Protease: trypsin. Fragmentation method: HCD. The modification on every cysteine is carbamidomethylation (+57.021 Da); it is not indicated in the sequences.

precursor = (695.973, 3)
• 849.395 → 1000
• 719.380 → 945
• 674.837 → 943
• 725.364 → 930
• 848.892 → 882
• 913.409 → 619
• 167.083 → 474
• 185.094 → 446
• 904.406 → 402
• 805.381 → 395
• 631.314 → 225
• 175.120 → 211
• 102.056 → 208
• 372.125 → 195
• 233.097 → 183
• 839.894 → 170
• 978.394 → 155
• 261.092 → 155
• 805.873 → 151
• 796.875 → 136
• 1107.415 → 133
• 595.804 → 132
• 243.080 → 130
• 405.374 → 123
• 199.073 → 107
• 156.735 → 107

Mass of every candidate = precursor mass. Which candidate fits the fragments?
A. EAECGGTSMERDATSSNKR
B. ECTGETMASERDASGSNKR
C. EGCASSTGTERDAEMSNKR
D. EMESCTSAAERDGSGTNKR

Pick D, EMESCTSAAERDGSGTNKR. Compare the matched b and y ions: 1 for A, 2 for B, 1 for C and 10 for D.

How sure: 99%
Ions assigned:
y1	175.120
y7	719.380
y11²⁺	595.804
y12²⁺	631.314
y13²⁺	674.837
y14²⁺	725.364
y15²⁺	805.381
y16²⁺	848.892
y17²⁺	913.409
b2	261.092
y15-NH3²⁺	796.875
y16-H2O²⁺	839.894
y17-H2O²⁺	904.406
b2-H2O	243.080
b3-H2O	372.125
a1	102.056
a2	233.097
y16²⁺ iso1	849.395